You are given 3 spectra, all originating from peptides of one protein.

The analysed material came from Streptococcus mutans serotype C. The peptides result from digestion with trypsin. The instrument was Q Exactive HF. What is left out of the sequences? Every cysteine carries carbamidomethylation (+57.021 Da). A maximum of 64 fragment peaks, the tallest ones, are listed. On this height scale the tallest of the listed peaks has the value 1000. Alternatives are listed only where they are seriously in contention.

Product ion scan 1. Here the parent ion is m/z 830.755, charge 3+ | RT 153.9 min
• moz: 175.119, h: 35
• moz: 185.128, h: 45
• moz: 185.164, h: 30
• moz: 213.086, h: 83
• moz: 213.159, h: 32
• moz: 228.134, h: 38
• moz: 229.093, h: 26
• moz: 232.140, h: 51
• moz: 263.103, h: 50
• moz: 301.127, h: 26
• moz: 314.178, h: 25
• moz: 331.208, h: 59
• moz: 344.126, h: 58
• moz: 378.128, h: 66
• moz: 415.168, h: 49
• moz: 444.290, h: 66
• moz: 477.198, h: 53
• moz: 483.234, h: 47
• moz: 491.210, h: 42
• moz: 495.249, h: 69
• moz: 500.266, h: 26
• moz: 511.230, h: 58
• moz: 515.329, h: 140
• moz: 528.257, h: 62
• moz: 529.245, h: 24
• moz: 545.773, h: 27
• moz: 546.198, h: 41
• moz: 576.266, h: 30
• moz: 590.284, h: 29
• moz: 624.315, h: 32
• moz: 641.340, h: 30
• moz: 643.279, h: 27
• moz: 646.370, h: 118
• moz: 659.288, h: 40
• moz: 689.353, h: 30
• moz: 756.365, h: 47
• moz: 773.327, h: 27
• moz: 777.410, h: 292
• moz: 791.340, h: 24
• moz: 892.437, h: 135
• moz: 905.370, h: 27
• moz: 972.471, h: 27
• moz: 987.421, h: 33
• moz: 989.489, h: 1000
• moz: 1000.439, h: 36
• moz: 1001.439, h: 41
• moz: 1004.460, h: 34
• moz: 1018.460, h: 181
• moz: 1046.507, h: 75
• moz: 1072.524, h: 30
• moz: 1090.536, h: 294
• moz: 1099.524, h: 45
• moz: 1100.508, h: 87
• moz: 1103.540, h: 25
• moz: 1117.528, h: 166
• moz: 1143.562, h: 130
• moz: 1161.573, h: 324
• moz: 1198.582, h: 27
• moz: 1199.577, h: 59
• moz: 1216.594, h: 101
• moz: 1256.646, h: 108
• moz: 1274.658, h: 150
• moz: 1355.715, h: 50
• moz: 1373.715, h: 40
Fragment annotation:
175.119,y1 +R
232.140,y2 +G
331.208,y3 +V
444.290,y4 +I
515.329,y5 +A
646.370,y6 +M
777.410,y7 +M
892.437,y8 +D
989.489,y9 +P
495.249,y9 2+
1090.536,y10 +T
545.773,y10 2+
1161.573,y11 +A
1274.658,y12 +I
1373.715,y13 +V
228.134,b2 +IN
528.257,b5 +GGW
641.340,b6 +L
756.365,b7 +D
1018.460,b9 +FD
1117.528,b10 +V
1216.594,b11 +V
314.178,y3-NH3
972.471,y9-NH3
1072.524,y10-H2O
1143.562,y11-H2O
1256.646,y12-H2O
1355.715,y13-H2O
511.230,b5-NH3
624.315,b6-NH3
1001.439,b9-NH3
1099.524,b10-H2O
1100.508,b10-NH3
1198.582,b11-H2O
1199.577,b11-NH3
185.128,internal IA
185.164,internal VI-CO
213.086,internal PD
213.159,internal VI
229.093,internal NGG
263.103,internal DF
301.127,internal GGW
344.126,internal PDM
378.128,internal DFD
477.198,internal DFDV
491.210,internal LDFD
659.288,internal PDMMAI
Likeliest peptide: INGGWLDFDVVIATPDMMAIVGR
Est. probability: 99%

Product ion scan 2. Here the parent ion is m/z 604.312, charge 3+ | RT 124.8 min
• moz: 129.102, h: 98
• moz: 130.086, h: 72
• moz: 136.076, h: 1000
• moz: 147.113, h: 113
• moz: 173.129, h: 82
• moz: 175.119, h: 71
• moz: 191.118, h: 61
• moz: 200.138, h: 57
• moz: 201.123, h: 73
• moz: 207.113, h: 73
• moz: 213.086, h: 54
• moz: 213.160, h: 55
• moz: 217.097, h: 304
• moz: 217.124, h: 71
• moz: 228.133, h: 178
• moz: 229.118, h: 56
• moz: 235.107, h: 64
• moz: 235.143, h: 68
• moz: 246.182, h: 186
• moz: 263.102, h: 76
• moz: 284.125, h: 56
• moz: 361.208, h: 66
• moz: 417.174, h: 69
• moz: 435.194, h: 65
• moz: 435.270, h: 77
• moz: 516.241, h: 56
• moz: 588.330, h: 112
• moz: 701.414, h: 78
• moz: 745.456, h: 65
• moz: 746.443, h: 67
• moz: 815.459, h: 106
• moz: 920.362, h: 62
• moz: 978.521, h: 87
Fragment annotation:
147.113,y1 +K
246.182,y2 +V
361.208,y3 +D
588.330,y5 +NI
701.414,y6 +L
815.459,y7 +N
978.521,y8 +Y
263.102,b2 +FD
435.194,b4 +AT
129.102,y1-H2O
130.086,y1-NH3
417.174,b4-H2O
516.241,b5-H2O
235.107,a2
173.129,internal TV-CO
200.138,internal NL-CO
201.123,internal TV
228.133,internal NL
229.118,internal VE
136.076,imm Y
Likeliest peptide: FDATVEVAYNLNIDVK
Est. probability: 99%

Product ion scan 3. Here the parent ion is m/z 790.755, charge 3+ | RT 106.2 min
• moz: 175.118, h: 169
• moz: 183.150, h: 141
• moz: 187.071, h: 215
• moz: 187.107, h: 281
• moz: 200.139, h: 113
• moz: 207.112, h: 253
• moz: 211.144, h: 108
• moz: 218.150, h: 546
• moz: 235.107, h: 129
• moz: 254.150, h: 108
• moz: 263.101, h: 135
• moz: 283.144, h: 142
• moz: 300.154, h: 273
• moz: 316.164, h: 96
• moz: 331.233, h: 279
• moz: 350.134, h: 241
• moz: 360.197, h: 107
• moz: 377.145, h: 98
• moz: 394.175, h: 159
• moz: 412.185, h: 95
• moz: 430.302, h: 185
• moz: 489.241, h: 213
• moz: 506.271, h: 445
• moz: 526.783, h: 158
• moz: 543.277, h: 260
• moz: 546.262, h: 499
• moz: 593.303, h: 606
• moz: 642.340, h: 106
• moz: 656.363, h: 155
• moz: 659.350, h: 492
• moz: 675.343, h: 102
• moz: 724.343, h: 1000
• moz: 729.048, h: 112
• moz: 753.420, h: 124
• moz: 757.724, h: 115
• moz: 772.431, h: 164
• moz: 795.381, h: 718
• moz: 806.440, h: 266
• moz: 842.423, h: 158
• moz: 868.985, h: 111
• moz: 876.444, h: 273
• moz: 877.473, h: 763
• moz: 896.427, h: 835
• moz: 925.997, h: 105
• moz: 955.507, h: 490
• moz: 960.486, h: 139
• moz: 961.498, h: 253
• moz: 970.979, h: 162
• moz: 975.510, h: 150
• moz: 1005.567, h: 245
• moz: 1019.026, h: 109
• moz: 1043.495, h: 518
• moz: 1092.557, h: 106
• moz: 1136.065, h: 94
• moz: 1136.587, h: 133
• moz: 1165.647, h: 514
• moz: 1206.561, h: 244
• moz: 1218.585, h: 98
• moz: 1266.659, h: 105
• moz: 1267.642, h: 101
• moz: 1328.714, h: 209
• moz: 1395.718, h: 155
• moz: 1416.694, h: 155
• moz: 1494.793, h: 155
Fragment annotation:
218.150,y2 +AK
331.233,y3 +I
430.302,y4 +V
806.440,y7 +FND
877.473,y8 +A
1005.567,y9 +K
1395.718,y12 +ENF
1494.793,y13 +V
925.997,y16 2+ +DKL
1019.026,y18 2+ +DA
1092.557,y19 2+ +F
1136.065,y20 2+ +S
757.724,y20 3+
187.107,b2 +VS
876.444,b8
975.510,b9 +V
1218.585,b11 +EN
970.979,b17 2+
200.139,y2-H2O
642.340,y6-NH3
316.164,b3-H2O
350.134,internal SFD
377.145,internal FND
Likeliest peptide: VSFDADKLVENFKAFNDVIAK
Est. probability: 90%
Likely interfering peptide: GTIFVNPGTEVYEGMIIGENAR, charge 3, m/z 789.73; its peaks: y1 175.118, y3 360.197, y4 489.241, y5 546.262, y7 772.431, y9 960.486

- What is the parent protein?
  Large ribosomal subunit protein uL1 (rplA, Q8DSY0).

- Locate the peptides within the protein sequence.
  FDATVEVAYNLNIDVK (38-53), INGGWLDFDVVIATPDMMAIVGR (104-126), VSFDADKLVENFKAFNDVIAK (178-198).

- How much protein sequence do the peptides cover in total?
  Coverage by residue: 60 of 229 (26%).